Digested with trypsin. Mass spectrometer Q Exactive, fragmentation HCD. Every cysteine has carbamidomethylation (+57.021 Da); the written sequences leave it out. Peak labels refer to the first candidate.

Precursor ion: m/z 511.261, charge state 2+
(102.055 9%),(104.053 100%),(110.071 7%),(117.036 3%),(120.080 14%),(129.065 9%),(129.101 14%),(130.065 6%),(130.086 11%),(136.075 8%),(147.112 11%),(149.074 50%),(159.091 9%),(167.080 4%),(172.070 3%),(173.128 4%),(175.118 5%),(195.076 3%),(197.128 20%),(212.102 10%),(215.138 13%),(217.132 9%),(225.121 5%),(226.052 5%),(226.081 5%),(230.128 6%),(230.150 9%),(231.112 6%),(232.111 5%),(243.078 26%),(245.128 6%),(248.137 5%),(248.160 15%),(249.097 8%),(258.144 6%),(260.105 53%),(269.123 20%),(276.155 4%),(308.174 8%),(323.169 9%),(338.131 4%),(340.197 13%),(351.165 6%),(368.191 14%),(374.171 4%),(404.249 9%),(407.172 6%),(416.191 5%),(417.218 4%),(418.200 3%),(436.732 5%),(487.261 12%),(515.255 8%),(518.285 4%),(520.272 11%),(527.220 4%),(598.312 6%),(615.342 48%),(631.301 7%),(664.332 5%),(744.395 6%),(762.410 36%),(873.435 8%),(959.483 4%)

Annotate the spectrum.
y1: 147.11
y2: 248.16
y4: 404.25
y5: 518.29
y6: 615.34
y6^2+: 308.17
y7: 762.41
b2: 260.11
b3: 407.17
y1-H2O: 129.10
y1-NH3: 130.09
y2-H2O: 230.15
y6-NH3: 598.31
y7-H2O: 744.40
y8-NH3: 873.44
y8-H2O^2+: 436.73
b2-NH3: 243.08
a2: 232.11
internal NG: 172.07
internal PN: 212.10
internal FP-CO: 217.13
internal FP: 245.13
internal GVT: 258.14
internal PNG: 269.12
internal PNGV: 368.19
internal FPNG: 416.19
imm M: 104.05
imm F: 120.08

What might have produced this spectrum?
1. MQFPNGVTK	confident, 99%

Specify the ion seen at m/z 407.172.
The peak at m/z 407.172 belongs to b3, i.e. the first 3 residues (MQF), charge 1+.

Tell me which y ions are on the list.
y1, y2, y4, y5, y6 and y7.

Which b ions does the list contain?
b2 and b3.

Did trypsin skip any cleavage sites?
Missed sites: 0.